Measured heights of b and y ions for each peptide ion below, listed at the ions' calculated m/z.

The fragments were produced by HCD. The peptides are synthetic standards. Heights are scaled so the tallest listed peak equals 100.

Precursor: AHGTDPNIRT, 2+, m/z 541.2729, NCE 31
120.0655	2	y1+
209.1033	73	b2+
266.1248	8	b3+
276.1666	2	y2+
367.1725	2	b4+
389.2507	1	y3+
481.7438	3	b9++
482.1994	12	b5+
505.7543	41	y9++
600.3464	100	y5+
693.2951	2	b7+
715.3734	5	y6+
816.4210	9	y7+
873.4424	84	y8+

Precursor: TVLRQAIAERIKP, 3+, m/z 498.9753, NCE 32
116.0706	48	y1+
201.1234	11	b2+
235.6579	1	b4++
244.1656	2	y2+
257.1790	1	y4++
299.6872	4	b5++
314.2074	1	b3+
335.2057	7	b6++
357.2189	1	y6++
391.7478	1	b7++
413.7609	1	y7++
427.2664	1	b8++
470.3085	2	b4+
513.3508	2	y4+
569.8382	9	b10++
591.3593	6	y10++
598.3671	14	b5+
626.3802	4	b11++
642.3933	6	y5+
647.9013	67	y11++
669.4042	22	b6+
690.4277	100	b12++
697.4355	10	y12++
713.4304	29	y6+
782.4883	4	b7+
826.5145	4	y7+
853.5254	1	b8+
897.5516	1	y8+
982.5680	1	b9+
1025.6102	1	y9+

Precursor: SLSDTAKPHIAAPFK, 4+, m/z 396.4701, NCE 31
147.1128	44	y1+
196.1206	3	y3++
201.1234	36	b2+
288.1554	2	b3+
294.1812	23	y2+
323.6998	3	y6++
360.5502	1	y10+++
391.2340	100	y3+
392.2292	38	y7++
394.2328	12	y11+++
432.5751	6	y12+++
440.7556	39	y8++
461.5858	13	y13+++
462.2711	43	y4+
469.2405	6	b9++
499.2804	2	y14+++
504.8031	18	y9++
525.7825	2	b10++
533.3082	62	y5+
540.3217	14	y10++
561.3011	4	b11++
590.8455	31	y11++
596.8196	3	b12++
646.3923	23	y6+
648.3589	20	y12++
691.8750	14	y13++
783.4512	9	y7+
800.4149	1	b8+
880.5040	56	y8+
937.4738	1	b9+
1008.5989	2	y9+
1079.6360	1	y10+

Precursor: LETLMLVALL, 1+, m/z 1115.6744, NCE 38
243.1339	51	b2+
344.1816	100	b3+
457.2657	34	b4+
588.3062	16	b5+

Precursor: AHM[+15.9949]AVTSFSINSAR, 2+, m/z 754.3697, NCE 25
175.1190	4	y1+
209.1033	100	b2+
333.1881	3	y3+
356.1387	42	b3+
427.1758	27	b4+
447.2310	13	y4+
526.2442	45	b5+
560.3151	3	y5+
627.2919	13	b6+
647.3471	20	y6+
650.3217	8	y12++
714.3239	2	b7+
718.8512	38	y13++
794.4155	14	y7+
861.3923	3	b8+
881.4476	33	y8+
982.4952	94	y9+
1081.5636	37	y10+
1152.6007	67	y11+
1299.6361	79	y12+

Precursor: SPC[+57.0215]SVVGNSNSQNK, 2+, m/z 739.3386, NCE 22
147.1128	4	y1+
185.0921	6	b2+
261.1557	12	y2+
345.1227	8	b3+
389.2143	4	y3+
432.1548	13	b4+
476.2463	10	y4+
531.2231	43	b5+
590.2892	7	y5+
630.2916	60	b6+
647.2962	30	y12++
677.3213	13	y6+
687.3130	9	b7+
695.8226	17	y13++
791.3642	15	y7+
801.3560	7	b8+
848.3857	100	y8+
888.3880	4	b9+
947.4541	86	y9+
1002.4309	3	b10+
1046.5225	14	y10+
1089.4629	3	b11+
1133.5546	19	y11+
1217.5215	4	b12+
1293.5852	8	y12+
1331.5645	4	b13+